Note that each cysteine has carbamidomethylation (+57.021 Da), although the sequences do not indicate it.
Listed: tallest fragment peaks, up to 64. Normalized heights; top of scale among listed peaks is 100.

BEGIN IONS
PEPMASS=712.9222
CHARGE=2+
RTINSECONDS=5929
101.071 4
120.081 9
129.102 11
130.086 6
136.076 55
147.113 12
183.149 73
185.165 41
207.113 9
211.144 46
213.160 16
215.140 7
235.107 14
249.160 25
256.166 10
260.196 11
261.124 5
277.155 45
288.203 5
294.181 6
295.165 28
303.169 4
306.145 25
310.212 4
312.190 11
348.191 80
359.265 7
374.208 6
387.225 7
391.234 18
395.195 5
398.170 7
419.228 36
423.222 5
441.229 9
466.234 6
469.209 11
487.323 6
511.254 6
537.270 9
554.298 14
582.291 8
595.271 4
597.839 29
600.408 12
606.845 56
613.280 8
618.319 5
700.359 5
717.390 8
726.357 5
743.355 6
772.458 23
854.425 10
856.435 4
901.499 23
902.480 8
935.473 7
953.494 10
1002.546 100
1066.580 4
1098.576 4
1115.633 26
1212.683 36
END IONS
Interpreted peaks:
147.113  y1 +K
260.196  y2 +L
359.265  y3 +V
487.323  y4 +Q
600.408  y5 +I
772.458  y7 +GD
901.499  y8 +E
1002.546  y9 +T
1115.633  y10 +L
1212.683  y11 +P
606.845  y11++
213.160  b2 +IV
310.212  b3 +P
1066.580  b10
129.102  y1-H2O
130.086  y1-NH3
597.839  y11-H2O++
185.165  a2
294.181  internal PLT-H2O
312.190  internal PLT
613.280  internal PLTEGD
101.071  Q immonium
Proposed peptide: IVPLTEGDIQVLK
Confidence in the match: 0.99
Competing matches: none
Molecular formula: C65H113N15O20
Theoretical neutral mass: 1423.8286 Da
Error: +0.9 ppm
Matched intensity: 40%
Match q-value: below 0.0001
Precursor neutral mass: 1423.830 Da
Residues whose order the peaks leave open: I1-V2, G7-D8

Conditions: The proteins had been digested by trypsin. Ion dissociation was performed by HCD.